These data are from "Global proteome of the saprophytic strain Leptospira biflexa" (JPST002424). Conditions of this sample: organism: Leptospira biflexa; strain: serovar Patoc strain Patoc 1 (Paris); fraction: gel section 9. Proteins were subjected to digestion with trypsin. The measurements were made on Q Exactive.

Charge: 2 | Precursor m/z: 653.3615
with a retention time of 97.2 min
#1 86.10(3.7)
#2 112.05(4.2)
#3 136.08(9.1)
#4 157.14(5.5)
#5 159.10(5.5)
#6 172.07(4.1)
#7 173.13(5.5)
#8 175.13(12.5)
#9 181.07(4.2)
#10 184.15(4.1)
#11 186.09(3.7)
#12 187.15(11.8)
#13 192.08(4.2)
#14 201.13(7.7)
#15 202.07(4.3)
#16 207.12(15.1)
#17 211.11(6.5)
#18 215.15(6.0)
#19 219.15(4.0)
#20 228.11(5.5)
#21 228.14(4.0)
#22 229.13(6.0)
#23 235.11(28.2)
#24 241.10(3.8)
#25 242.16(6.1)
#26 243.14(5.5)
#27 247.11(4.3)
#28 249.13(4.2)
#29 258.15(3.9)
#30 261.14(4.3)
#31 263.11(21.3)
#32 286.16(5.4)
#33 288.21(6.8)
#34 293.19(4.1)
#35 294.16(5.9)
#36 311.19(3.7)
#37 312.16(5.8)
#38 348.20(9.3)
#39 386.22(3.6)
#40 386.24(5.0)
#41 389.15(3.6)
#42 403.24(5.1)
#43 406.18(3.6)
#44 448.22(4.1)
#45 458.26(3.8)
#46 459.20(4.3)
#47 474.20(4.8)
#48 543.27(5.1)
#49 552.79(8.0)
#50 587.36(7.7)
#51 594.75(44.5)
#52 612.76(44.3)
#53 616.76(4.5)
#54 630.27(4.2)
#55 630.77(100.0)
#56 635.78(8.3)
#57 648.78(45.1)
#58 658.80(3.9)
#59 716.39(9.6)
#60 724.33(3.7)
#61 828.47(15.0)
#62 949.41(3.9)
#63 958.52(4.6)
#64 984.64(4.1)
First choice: YALELELADIR
Estimated confidence: very high, 99%
PTMs: none; Molecular formula: C59H96N14O19; Share of listed intensity explained: 19%; Bonds covered: 7 of 10; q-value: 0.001
Fragment annotation:
86.10: imm(L/I)
136.08: imm(Y)
175.13: y1
207.12: a2
235.11: b2
288.21: y2
348.20: b3
386.22: y3-17
403.24: y3
587.36: y5
716.39: y6
958.52: y8